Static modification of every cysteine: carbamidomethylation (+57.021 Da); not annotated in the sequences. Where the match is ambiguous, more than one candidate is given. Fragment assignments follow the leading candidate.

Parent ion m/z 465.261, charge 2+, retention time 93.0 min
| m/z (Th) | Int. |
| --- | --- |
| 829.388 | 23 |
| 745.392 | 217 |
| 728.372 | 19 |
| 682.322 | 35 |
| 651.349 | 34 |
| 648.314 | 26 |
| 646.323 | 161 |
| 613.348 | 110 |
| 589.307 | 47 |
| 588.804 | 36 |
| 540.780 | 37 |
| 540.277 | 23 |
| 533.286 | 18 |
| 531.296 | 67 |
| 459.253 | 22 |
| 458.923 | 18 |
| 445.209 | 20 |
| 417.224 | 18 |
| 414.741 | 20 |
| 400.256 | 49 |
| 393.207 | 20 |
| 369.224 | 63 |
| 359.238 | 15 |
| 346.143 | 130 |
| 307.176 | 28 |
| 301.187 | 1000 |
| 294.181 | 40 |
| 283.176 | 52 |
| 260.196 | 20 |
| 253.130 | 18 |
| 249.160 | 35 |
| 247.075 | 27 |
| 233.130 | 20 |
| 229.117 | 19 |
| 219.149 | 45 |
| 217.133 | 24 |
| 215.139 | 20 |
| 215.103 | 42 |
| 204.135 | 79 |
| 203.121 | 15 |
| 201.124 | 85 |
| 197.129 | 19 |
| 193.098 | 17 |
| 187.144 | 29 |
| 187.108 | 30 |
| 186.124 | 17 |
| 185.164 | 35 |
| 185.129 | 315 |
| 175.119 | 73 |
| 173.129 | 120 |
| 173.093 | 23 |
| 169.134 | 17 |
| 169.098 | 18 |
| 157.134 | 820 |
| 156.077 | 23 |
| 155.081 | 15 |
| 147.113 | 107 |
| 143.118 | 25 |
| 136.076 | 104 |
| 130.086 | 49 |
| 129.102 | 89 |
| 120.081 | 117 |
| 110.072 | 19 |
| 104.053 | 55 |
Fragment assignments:
147.113,y1
204.135,y2
301.187,y3
400.256,y4
531.296,y5
646.323,y6
745.392,y7
185.129,b2
129.102,y1-H2O
130.086,y1-NH3
186.124,y2-H2O
187.108,y2-NH3
283.176,y3-H2O
728.372,y7-NH3
157.134,a2
155.081,internal PG
169.134,internal VP-CO
197.129,internal VP
215.103,internal VD
247.075,internal DM
346.143,internal VDM
445.209,internal VDMV
104.053,imm M
Likeliest peptide: AIVDMVPGK 99%
Modifications: none
Formula: C41H72N10O12S
Calculated monoisotopic mass: 928.5052 Da
Intensity explained: 69%

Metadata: The sample analysed here came from Homo sapiens. Sample conditions: material: colorectal tissue, microdissected cells (FFPE); clinical group: adenoma. Fragment ions were generated by HCD.